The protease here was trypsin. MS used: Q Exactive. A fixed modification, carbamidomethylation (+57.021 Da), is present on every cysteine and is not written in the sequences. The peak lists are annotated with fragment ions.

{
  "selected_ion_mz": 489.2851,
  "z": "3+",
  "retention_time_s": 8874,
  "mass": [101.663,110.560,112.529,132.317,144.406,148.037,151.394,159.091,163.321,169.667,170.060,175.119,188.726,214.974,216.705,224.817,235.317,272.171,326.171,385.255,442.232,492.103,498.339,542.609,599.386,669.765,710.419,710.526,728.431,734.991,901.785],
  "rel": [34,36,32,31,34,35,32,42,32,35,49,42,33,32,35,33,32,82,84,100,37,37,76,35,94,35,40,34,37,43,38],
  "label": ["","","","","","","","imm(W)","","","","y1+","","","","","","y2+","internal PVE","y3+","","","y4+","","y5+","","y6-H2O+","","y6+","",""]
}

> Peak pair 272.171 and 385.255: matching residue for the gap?
The distance between the peaks is 113.084, which fits the residue mass of leucine or isoleucine (L/I), 113.084.

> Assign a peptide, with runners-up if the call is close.
WPVELLETLLPR
Posterior probability: 0.99

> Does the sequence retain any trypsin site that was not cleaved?
Missed sites: 0.

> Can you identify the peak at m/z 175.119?
At m/z 175.119: y1+, corresponding to the last residue (R), charge 1+.

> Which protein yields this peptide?
Alpha-1,4 glucan phosphorylase (PYGL, A0A671WE08), residues 386 to 397.